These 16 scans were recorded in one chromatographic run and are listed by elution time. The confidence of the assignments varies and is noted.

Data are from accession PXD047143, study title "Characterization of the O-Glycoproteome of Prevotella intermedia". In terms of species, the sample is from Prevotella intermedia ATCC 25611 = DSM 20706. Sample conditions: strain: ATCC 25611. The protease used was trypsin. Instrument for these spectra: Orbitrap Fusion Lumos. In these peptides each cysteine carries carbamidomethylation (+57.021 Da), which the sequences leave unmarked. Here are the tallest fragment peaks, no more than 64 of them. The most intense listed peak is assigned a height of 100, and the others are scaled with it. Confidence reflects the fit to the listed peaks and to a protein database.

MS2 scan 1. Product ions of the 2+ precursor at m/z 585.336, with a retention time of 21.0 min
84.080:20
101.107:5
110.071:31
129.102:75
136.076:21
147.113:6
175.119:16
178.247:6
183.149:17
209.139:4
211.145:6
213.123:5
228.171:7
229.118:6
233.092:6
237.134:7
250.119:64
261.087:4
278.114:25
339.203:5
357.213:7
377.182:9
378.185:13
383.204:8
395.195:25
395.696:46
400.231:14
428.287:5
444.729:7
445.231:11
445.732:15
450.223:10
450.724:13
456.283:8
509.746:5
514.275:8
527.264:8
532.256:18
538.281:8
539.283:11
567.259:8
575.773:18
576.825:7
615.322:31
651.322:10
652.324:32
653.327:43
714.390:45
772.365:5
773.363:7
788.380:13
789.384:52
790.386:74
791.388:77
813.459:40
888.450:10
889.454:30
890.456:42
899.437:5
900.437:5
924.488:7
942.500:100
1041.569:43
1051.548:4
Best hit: KVEVVTNPGAR (near certain)
Elemental formula: C50H88N16O16
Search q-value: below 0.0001
Peaks accounted for:
- K-NH3 immonium, 84.080
- a1, 101.107
- y1, 175.119
- b2-NH3, 211.145
- b2, 228.171
- b3-H2O, 339.203
- b3, 357.213
- y4-NH3, 383.204
- y4, 400.231
- a4, 428.287
- b4, 456.283
- y5, 514.275
- p-NH3++, 576.825
- y6, 615.322
- y7, 714.390
- y8, 813.459
- y9-H2O, 924.488
- y9, 942.500
- y10, 1041.569

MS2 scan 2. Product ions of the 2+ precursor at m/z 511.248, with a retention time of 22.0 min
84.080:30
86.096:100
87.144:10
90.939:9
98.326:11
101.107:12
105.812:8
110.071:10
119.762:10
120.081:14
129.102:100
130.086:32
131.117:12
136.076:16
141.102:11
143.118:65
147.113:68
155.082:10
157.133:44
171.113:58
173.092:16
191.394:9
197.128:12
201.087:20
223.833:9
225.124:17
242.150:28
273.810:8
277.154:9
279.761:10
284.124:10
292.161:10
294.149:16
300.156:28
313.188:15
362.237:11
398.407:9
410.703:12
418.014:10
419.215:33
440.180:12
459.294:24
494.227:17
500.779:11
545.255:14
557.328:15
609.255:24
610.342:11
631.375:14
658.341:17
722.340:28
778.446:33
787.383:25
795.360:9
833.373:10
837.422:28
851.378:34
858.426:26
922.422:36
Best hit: VAELDAEM(ox)K (near certain)
Elemental formula: C42H72N10O17S
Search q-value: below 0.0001
Peaks accounted for:
- K-NH3 immonium, 84.080
- L/I immonium, 86.096
- K immonium, 101.107
- y1-H2O, 129.102
- y1-NH3, 130.086
- a2, 143.118
- y1, 147.113
- b2, 171.113
- y2, 294.149
- b3, 300.156
- y4, 494.227
- y5-CH4SO, 545.255
- y5, 609.255
- y6-CH4SO, 658.341
- y6, 722.340
- y7-CH4SO, 787.383
- y7-H2O, 833.373
- y7, 851.378
- y8-CH4SO, 858.426
- y8, 922.422
Probably co-isolated: IQFTAPSKK (2+, m/z 510.30): b2 242.150, y3 362.237, y4 459.294, y6 631.375, y7 778.446

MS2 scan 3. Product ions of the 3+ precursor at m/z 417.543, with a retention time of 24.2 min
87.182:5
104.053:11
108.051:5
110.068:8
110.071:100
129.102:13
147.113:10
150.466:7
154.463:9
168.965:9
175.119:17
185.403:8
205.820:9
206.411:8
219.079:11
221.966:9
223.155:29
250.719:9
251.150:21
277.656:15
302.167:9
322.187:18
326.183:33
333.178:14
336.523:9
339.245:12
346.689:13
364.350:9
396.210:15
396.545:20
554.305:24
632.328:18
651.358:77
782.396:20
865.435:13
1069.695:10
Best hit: HLAM(ox)MPHLER (very likely); or HLAMM(ox)PHLER (long shot)
Elemental formula: C53H87N17O14S2
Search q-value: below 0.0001
Protein: Phosphoribosylformylglycinamidine synthase (purL, A0A2G8IAN7)
Species: Prevotella intermedia
Peaks accounted for, taking the likeliest candidate:
- M immonium, 104.053
- H immonium, 110.071
- y1, 175.119
- AM(ox) internal, 219.079
- a2, 223.155
- b2, 251.150
- y4++, 277.656
- b3, 322.187
- y5++, 326.183
- p-CH4SO+++, 396.210
- p-CH4SO+++ 13C, 396.545
- y4, 554.305
- y5, 651.358
- y6, 782.396
- y7-CH4SO, 865.435

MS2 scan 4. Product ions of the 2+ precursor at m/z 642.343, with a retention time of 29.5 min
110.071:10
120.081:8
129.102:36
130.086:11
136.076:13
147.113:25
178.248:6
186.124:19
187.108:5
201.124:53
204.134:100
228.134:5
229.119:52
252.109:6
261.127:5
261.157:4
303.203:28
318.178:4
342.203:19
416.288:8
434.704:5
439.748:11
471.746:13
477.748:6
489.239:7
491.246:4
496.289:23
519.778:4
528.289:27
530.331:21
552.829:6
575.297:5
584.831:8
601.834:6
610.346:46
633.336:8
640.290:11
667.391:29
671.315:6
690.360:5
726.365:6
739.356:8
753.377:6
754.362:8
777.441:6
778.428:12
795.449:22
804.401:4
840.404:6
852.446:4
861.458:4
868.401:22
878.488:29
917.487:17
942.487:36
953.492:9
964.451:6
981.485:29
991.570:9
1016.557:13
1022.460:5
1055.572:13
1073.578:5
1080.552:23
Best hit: DLLM(ox)QHNLVGK (near certain)
Elemental formula: C55H94N16O17S
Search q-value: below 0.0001
Peaks accounted for:
- H immonium, 110.071
- y1-H2O, 129.102
- y1-NH3, 130.086
- y1, 147.113
- y2-H2O, 186.124
- y2-NH3, 187.108
- a2, 201.124
- y2, 204.134
- NL internal, 228.134
- b2, 229.119
- HN internal, 252.109
- LM(ox) internal, 261.127
- y3, 303.203
- b3, 342.203
- y4, 416.288
- b7++, 434.704
- y8-CH4SO++, 439.748
- y8++, 471.746
- b4, 489.239
- b8++, 491.246
- y9-CH4SO++, 496.289
- y9-NH3++, 519.778
- y9++, 528.289
- y5, 530.331
- y10-CH4SO++, 552.829
- y10++, 584.831
- p-CH4SO++, 610.346
- p-H2O++, 633.336
- y6, 667.391
- b6-CH4SO, 690.360
- a6, 726.365
- b6, 754.362
- y7-NH3, 778.428
- y7, 795.449
- b7-CH4SO, 804.401
- a7, 840.404
- b7, 868.401
- y8-CH4SO, 878.488
- b8-CH4SO, 917.487
- y8, 942.487
- a8, 953.492
- b8-NH3, 964.451
- b8, 981.485
- y9-CH4SO, 991.570
- b9-CH4SO, 1016.557
- y9, 1055.572
- b10-CH4SO, 1073.578
- b9, 1080.552

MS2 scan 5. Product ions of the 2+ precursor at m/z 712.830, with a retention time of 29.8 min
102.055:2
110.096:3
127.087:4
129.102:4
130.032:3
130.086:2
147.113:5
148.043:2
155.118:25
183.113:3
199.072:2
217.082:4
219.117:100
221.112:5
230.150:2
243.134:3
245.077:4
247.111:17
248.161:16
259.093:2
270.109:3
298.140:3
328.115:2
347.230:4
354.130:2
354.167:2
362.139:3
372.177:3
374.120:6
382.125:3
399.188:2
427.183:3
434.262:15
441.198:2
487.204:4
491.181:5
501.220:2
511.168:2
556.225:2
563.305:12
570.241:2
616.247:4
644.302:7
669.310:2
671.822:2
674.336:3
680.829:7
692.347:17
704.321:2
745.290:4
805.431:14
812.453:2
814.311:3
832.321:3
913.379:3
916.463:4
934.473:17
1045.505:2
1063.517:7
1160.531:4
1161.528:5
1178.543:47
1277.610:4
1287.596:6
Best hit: EYNTPQEESSLK (very likely); or M(ox)VNEELEESVTK via the M+1 peak (long shot)
Elemental formula: C60H93N15O25
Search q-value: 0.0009
Peaks accounted for, taking the likeliest candidate:
- a1, 102.055
- y1-H2O, 129.102
- y1-NH3, 130.086
- y1, 147.113
- y3, 347.230
- y4, 434.262
- b4-NH3, 491.181
- y5, 563.305
- y6-H2O, 674.336
- y6, 692.347
- p-NH3++, 704.321
- y11-H2O, 1277.610

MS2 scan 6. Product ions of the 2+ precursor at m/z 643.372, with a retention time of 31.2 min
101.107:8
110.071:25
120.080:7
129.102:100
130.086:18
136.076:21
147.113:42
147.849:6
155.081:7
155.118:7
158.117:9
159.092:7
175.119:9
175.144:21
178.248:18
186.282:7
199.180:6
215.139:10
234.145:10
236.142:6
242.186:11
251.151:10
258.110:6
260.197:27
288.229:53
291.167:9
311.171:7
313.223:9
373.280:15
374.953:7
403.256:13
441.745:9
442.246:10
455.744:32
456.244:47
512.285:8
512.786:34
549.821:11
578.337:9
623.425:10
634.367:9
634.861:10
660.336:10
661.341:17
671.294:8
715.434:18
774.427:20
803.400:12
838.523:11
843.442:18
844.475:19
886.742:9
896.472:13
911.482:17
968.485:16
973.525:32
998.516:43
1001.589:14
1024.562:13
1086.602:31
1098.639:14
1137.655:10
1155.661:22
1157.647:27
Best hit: KAIEEAGVIDLK (near certain)
Elemental formula: C57H100N14O19
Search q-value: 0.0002
Protein: DUF4840 domain-containing protein (CTM46_02725, A0A2D3LIM2)
Species: Prevotella intermedia
Peaks accounted for:
- a1, 101.107
- y1-H2O, 129.102
- y1-NH3, 130.086
- y1, 147.113
- y2-H2O, 242.186
- EAG internal, 258.110
- y2, 260.197
- b3, 313.223
- p-H2O++, 634.367
- p-NH3++, 634.861
- y7, 715.434
- y8, 844.475
- y9, 973.525
- y10, 1086.602
- y11, 1157.647

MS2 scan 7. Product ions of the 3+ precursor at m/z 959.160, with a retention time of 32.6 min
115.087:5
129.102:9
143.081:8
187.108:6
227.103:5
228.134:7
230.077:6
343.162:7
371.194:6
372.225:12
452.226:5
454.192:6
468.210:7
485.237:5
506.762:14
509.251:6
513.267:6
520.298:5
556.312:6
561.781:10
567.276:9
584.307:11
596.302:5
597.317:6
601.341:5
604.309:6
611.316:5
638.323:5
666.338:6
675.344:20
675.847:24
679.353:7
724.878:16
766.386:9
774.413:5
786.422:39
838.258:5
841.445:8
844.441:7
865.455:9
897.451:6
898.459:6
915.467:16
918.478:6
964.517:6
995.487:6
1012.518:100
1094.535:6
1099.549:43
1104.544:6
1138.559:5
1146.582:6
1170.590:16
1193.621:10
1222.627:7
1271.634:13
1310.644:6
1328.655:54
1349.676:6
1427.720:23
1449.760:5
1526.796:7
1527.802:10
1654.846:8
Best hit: AALDNVKAGSHVQVVGTASPEGGAELNQR (toss-up)
Peaks accounted for:
- a2, 115.087
- b2, 143.081
- b4, 371.194
- b5-NH3, 468.210
- b5, 485.237
- a6, 556.312
- b6-NH3, 567.276
- b6, 584.307
- y8, 844.441
- y18-H2O++, 897.451
- y23++, 1146.582
- y26++, 1310.644

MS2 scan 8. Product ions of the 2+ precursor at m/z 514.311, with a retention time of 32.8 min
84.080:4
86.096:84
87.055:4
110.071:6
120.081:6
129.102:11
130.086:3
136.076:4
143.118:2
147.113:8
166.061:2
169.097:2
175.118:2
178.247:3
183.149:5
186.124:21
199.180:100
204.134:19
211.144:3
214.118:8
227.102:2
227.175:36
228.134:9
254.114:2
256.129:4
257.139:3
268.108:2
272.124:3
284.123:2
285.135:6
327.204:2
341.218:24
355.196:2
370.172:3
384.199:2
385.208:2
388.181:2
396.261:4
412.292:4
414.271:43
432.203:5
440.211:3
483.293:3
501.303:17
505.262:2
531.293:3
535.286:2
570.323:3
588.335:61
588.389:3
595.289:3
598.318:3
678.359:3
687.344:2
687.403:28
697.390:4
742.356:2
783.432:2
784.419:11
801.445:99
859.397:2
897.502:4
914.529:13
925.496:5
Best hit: LLNVSSPIGK (near certain)
Elemental formula: C46H82N12O14
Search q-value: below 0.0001
Peaks accounted for:
- K-NH3 immonium, 84.080
- L/I immonium, 86.096
- N immonium, 87.055
- y1-H2O, 129.102
- y1-NH3, 130.086
- y1, 147.113
- PI-CO internal, 183.149
- y2-H2O, 186.124
- a2, 199.180
- y2, 204.134
- PI internal, 211.144
- NV internal, 214.118
- b2, 227.175
- LN internal, 228.134
- SSP-H2O internal, 254.114
- SSP internal, 272.124
- LNV internal, 327.204
- b3, 341.218
- SPIG internal, 355.196
- SSPI internal, 385.208
- NVSS internal, 388.181
- y4-H2O, 396.261
- y4, 414.271
- y5-H2O, 483.293
- y5, 501.303
- y6-H2O, 570.323
- y6, 588.335
- y7, 687.403
- y8-H2O, 783.432
- y8-NH3, 784.419
- y8, 801.445
- y9-NH3, 897.502
- y9, 914.529

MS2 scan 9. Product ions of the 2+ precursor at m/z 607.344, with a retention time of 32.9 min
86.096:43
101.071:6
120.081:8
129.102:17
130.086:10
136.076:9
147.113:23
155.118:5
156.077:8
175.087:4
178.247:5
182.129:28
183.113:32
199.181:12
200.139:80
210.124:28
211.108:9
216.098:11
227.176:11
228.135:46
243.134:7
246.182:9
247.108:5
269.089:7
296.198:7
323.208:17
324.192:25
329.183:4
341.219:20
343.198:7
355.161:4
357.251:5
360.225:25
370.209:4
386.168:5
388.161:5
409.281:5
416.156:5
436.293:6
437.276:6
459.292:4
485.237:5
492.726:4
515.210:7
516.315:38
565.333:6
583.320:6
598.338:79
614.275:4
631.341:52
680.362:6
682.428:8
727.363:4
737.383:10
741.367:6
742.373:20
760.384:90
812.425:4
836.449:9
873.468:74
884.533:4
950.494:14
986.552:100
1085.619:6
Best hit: QVLLEDGVNVK (near certain)
Elemental formula: C53H92N14O18
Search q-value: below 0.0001
Peaks accounted for:
- L/I immonium, 86.096
- a1, 101.071
- y1-H2O, 129.102
- y1-NH3, 130.086
- y1, 147.113
- LL-CO internal, 199.181
- a2, 200.139
- b2-H2O, 210.124
- b2-NH3, 211.108
- LL internal, 227.176
- b2, 228.135
- LE internal, 243.134
- y2, 246.182
- b3-H2O, 323.208
- b3-NH3, 324.192
- b3, 341.219
- y3-NH3, 343.198
- y3, 360.225
- GVNV internal, 370.209
- DGVN internal, 386.168
- b4-H2O, 436.293
- b4-NH3, 437.276
- y4, 459.292
- y5, 516.315
- b5-H2O, 565.333
- p-H2O++, 598.338
- y6, 631.341
- b6-H2O, 680.362
- b7-H2O, 737.383
- y7-H2O, 742.373
- y7, 760.384
- b8-H2O, 836.449
- y8, 873.468
- b9-H2O, 950.494
- y9, 986.552
- y10, 1085.619

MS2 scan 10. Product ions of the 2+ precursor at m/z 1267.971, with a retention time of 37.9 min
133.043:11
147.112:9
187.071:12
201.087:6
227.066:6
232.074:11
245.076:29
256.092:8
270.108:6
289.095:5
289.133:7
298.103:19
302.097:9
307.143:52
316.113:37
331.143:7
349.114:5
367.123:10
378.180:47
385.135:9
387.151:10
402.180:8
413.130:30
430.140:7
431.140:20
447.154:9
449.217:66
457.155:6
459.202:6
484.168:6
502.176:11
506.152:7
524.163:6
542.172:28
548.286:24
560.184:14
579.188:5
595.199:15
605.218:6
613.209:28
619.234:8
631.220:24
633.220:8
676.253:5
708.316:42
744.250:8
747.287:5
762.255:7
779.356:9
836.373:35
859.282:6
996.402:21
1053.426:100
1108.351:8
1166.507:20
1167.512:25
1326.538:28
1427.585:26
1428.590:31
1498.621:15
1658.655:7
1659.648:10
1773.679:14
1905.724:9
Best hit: EDADEAMDCATCIGCGACVAACK (near certain)
Elemental formula: C95H155N29O40S6
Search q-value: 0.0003
Peaks accounted for:
- C(cam) immonium, 133.043
- y1, 147.112
- DA internal, 187.071
- EA internal, 201.087
- b2-H2O, 227.066
- CA internal, 232.074
- b2, 245.076
- CGA internal, 289.095
- y2-H2O, 289.133
- b3-H2O, 298.103
- DAD internal, 302.097
- y2, 307.143
- b3, 316.113
- CIG internal, 331.143
- y3, 378.180
- ADEA internal, 387.151
- ACVA internal, 402.180
- b4-H2O, 413.130
- b4, 431.140
- DEAM internal, 447.154
- y4, 449.217
- b5-H2O, 542.172
- y5, 548.286
- b5, 560.184
- b6-H2O, 613.209
- b6, 631.220
- y6, 708.316
- b7-H2O, 744.250
- b7, 762.255
- y7, 779.356
- y8, 836.373
- b8-H2O, 859.282
- y9, 996.402
- y10, 1053.426
- b10, 1108.351
- y11, 1166.507
- y11 13C, 1167.512
- y12, 1326.538
- y13, 1427.585
- y13 13C, 1428.590
- y14, 1498.621
- y15, 1658.655
- y15 13C, 1659.648
- y16, 1773.679

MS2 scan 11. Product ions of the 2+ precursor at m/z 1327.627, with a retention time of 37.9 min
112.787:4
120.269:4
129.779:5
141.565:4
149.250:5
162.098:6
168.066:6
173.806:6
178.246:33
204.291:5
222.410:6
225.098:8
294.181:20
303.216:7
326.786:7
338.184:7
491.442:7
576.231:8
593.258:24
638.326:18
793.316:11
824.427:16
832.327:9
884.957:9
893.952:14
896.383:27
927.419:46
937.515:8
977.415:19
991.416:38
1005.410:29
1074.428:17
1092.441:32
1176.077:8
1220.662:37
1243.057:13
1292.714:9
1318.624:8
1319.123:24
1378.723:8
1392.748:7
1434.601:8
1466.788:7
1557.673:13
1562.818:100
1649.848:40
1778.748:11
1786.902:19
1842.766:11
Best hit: MGDNSYSIHSPSSAPSVISVGATAYR (very likely)
Elemental formula: C113H176N32O40S
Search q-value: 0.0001
Peaks accounted for:
- HS internal, 225.098
- y2, 338.184
- y6, 638.326
- y8, 824.427
- y18-H2O++, 884.957
- y18++, 893.952
- y9, 937.515
- a9, 977.415
- b9, 1005.410
- b10-H2O, 1074.428
- b10, 1092.441
- y23++, 1176.077
- y12, 1220.662
- p-H2O++, 1318.624
- p-NH3++, 1319.123
- y14, 1378.723
- b14, 1434.601
- y16, 1562.818
- y17, 1649.848
- y18, 1786.902

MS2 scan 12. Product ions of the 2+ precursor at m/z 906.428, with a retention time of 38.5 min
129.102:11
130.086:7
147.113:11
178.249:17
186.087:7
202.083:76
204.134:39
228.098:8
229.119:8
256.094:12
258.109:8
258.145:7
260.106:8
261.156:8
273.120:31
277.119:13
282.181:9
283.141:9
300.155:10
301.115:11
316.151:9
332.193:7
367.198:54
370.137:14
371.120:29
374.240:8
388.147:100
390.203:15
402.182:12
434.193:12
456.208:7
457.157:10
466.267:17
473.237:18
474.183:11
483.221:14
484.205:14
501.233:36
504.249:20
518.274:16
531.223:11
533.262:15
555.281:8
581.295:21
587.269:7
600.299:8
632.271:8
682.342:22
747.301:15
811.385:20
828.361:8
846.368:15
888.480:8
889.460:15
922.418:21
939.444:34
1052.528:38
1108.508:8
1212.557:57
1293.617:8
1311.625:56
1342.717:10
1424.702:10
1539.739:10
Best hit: SNADIVCLQETDVYGK (near certain)
Elemental formula: C76H122N20O29S
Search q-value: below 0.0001
Peaks accounted for:
- y1-H2O, 129.102
- y1-NH3, 130.086
- y1, 147.113
- NA internal, 186.087
- b2, 202.083
- y2, 204.134
- DI internal, 229.119
- b3-NH3, 256.094
- QE internal, 258.109
- VC internal, 260.106
- b3, 273.120
- ADI internal, 300.155
- NAD internal, 301.115
- TDV internal, 316.151
- y3, 367.198
- b4-H2O, 370.137
- b4-NH3, 371.120
- b4, 388.147
- CLQ internal, 402.182
- y4, 466.267
- a5, 473.237
- QETD internal, 474.183
- b5-H2O, 483.221
- b5-NH3, 484.205
- b5, 501.233
- CLQE internal, 531.223
- y5, 581.295
- b6, 600.299
- y6, 682.342
- y7, 811.385
- y8-NH3, 922.418
- y8, 939.444
- y9, 1052.528
- y10, 1212.557
- y11-H2O, 1293.617
- y11, 1311.625
- y12, 1424.702
- y13, 1539.739

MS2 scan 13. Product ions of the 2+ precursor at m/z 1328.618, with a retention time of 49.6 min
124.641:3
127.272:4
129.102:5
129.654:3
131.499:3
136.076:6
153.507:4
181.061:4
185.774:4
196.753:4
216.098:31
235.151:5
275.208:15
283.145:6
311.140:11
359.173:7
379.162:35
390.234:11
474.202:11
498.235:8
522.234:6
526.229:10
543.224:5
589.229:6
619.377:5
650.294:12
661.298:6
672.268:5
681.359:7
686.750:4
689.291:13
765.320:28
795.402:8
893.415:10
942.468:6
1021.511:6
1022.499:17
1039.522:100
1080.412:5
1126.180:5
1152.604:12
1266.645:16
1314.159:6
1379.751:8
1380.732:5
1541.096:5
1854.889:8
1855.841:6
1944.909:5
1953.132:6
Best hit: SQYFYIDNDMINIPFNYQDKK (near certain)
Elemental formula: C122H174N28O37S
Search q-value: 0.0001
Peaks accounted for:
- y1-H2O, 129.102
- Y immonium, 136.076
- b2, 216.098
- y2, 275.208
- YF-CO internal, 283.145
- YF internal, 311.140
- MIN internal, 359.173
- b3, 379.162
- y3, 390.234
- YFY internal, 474.202
- a4, 498.235
- PFNY internal, 522.234
- b4, 526.229
- PFNYQ internal, 650.294
- a5, 661.298
- b5-NH3, 672.268
- y5, 681.359
- b5, 689.291
- PFNYQD internal, 765.320
- y6, 795.402
- y7, 942.468
- y8-H2O, 1021.511
- y8-NH3, 1022.499
- y8, 1039.522
- y9, 1152.604
- y10, 1266.645

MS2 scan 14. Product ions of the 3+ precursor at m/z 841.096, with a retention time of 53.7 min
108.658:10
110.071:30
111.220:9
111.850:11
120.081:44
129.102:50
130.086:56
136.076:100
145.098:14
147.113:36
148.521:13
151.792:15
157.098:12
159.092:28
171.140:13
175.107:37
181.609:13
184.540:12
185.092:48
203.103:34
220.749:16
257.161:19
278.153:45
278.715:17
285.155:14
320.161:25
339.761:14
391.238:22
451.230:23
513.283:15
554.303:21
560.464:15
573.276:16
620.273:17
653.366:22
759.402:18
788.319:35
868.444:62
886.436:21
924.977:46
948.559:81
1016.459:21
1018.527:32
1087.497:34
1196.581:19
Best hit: TTAGGVWLDGYSDHLPVVVYLMK (very likely)
Elemental formula: C117H177N27O33S
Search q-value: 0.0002
Peaks accounted for:
- H immonium, 110.071
- y1-H2O, 129.102
- y1-NH3, 130.086
- Y immonium, 136.076
- y1, 147.113
- GV internal, 157.098
- W immonium, 159.092
- a2, 175.107
- b2-H2O, 185.092
- b2, 203.103
- y2, 278.153
- AGGV internal, 285.155
- y3, 391.238
- y4, 554.303
- y5, 653.366
- y15++, 868.444
- y16++, 924.977
- y8, 948.559

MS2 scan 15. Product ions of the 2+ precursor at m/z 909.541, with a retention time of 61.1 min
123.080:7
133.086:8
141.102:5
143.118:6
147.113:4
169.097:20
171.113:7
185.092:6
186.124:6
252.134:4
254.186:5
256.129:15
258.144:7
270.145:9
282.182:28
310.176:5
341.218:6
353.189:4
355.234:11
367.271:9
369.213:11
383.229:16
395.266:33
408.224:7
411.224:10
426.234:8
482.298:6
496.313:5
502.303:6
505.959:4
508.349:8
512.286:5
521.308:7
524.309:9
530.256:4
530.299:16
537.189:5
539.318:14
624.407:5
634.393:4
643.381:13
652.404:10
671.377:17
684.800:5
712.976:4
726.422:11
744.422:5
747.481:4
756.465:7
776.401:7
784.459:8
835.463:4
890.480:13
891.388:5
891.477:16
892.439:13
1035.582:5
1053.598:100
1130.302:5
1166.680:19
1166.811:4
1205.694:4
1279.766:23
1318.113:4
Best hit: GLSPAILIPTAIFITYK (near certain)
Elemental formula: C89H144N18O22
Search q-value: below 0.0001
Peaks accounted for:
- PA-CO internal, 141.102
- a2, 143.118
- y1, 147.113
- PA internal, 169.097
- b2, 171.113
- SP internal, 185.092
- PTA-H2O internal, 252.134
- SPA internal, 256.129
- b3, 258.144
- PTA internal, 270.145
- PAI internal, 282.182
- y2, 310.176
- LSPA internal, 369.213
- IPTA internal, 383.229
- PAIL internal, 395.266
- b5-H2O, 408.224
- y3, 411.224
- b5, 426.234
- PAILI internal, 508.349
- b6-H2O, 521.308
- y4, 524.309
- PTAIF internal, 530.299
- b6, 539.318
- a7, 624.407
- b7-H2O, 634.393
- PTAIFI internal, 643.381
- b7, 652.404
- y5, 671.377
- b8-H2O, 747.481
- y6, 784.459
- y9-H2O, 1035.582
- y9, 1053.598
- y10, 1166.680
- y11, 1279.766

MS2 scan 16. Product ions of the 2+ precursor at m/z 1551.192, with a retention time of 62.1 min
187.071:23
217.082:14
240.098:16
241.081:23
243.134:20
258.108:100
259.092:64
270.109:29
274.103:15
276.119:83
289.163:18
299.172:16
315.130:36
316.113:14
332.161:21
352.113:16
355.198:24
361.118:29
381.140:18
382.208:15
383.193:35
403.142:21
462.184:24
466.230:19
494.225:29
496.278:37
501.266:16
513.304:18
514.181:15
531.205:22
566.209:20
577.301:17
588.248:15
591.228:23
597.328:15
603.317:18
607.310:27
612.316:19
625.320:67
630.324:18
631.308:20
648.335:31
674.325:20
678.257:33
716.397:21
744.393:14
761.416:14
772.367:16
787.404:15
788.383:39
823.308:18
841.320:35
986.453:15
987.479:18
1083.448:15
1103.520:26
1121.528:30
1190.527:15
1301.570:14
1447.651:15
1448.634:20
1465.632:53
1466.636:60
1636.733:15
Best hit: FTTLNAICEALNCQPGDILEYSEGEQE (very likely)
Elemental formula: C131H201N33O50S2
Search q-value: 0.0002
Peaks accounted for:
- EG internal, 187.071
- SE internal, 217.082
- LE internal, 243.134
- y2-H2O, 258.108
- y2-NH3, 259.092
- PGD internal, 270.109
- SEG internal, 274.103
- y2, 276.119
- LNA internal, 299.172
- GEQ internal, 315.130
- EGE internal, 316.113
- b3-H2O, 332.161
- CEA internal, 361.118
- PGDI internal, 383.193
- NCQ internal, 403.142
- y4, 462.184
- PGDIL internal, 496.278
- b5, 577.301
- y5, 591.228
- PGDILE internal, 625.320
- b6-H2O, 630.324
- b6-NH3, 631.308
- b6, 648.335
- y6, 678.257
- b7-NH3, 744.393
- b7, 761.416
- y7-H2O, 823.308
- y7, 841.320
- y9, 1083.448
- b10-H2O, 1103.520
- b10, 1121.528
- y13, 1465.632
- y13 13C, 1466.636
- b14, 1636.733